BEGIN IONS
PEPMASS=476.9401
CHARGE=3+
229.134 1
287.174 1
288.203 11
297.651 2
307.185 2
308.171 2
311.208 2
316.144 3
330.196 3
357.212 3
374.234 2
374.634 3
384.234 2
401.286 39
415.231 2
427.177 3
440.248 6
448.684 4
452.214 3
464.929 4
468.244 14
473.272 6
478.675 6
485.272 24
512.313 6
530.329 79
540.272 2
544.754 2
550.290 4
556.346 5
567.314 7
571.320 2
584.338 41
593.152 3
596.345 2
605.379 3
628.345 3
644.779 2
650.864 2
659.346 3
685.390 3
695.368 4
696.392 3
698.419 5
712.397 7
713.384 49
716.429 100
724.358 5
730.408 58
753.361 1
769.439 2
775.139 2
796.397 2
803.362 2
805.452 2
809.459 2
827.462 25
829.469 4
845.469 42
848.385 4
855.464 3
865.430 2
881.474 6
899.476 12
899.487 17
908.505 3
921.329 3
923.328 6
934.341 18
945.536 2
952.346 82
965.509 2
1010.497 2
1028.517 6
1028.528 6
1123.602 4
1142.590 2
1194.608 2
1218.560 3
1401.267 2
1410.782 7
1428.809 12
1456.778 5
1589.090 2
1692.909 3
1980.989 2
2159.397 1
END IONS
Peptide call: KLDQVEK[+58.0055]ELLR 0.75
Measured neutral mass: 1427.798 Da
Peak labels: 288.203 y2, 357.212 b3, 401.286 y3, 468.244 b4-NH3, 485.272 b4, 512.313 y4-H2O, 530.329 y4, 556.346 a5, 567.314 b5-NH3, 584.338 b5, 650.864 y10²⁺, 685.390 a6, 695.368 b6-H2O, 698.419 y5-H2O, 713.384 b6, 716.429 y5, 827.462 y6-H2O, 845.469 y6, 881.474 b7-H2O, 899.487 b7, 1028.528 b8, 1123.602 b9-H2O, 1428.809 precursor

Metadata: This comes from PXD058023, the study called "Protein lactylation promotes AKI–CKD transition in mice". The origin of the sample is Mus musculus. The sample: material: kidney. Digestion enzyme: trypsin. Source instrument: timsTOF Pro. Fragment m/z values are singly charged equivalents where a charge could be assigned, and as recorded otherwise.